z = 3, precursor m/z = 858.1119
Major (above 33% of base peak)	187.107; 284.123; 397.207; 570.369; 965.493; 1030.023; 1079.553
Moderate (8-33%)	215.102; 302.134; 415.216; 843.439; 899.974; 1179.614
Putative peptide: DVSLVEMIC[+57.0215]QLLSNERDPLKGR
Assignment confidence: fairly high, 90%
Chemical formula: C108H186N32O36S2; Calculated mass: 2571.3149 Da; Error: -0.4 ppm; Explained intensity: 100%; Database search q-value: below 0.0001; Measured neutral mass: 2571.314 Da; Stretches of unproven order: D1-V2, C9-D17, P18-R22
Identified fragments: 187.107 a2, 215.102 b2, 284.123 b3-H2O, 302.134 b3, 397.207 b4-H2O, 415.216 b4, 570.369 y5, 843.439 y14 2+, 899.974 y15 2+, 965.493 y16 2+, 1030.023 y17 2+, 1079.553 y18 2+, 1179.614 y20 2+

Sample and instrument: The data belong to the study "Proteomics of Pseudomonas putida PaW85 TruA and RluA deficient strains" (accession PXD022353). Taxonomy: Pseudomonas putida KT2440. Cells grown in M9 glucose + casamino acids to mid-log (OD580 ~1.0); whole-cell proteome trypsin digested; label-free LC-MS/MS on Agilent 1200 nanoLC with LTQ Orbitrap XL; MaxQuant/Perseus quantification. The sample: strain: PaW85 (KT2440 isogenic); material: whole cells; genotype: truA deletion; medium: M9 glucose + casamino acids; time: mid-log phase. Proteins were cut into peptides with trypsin. These spectra were measured on LTQ Orbitrap XL.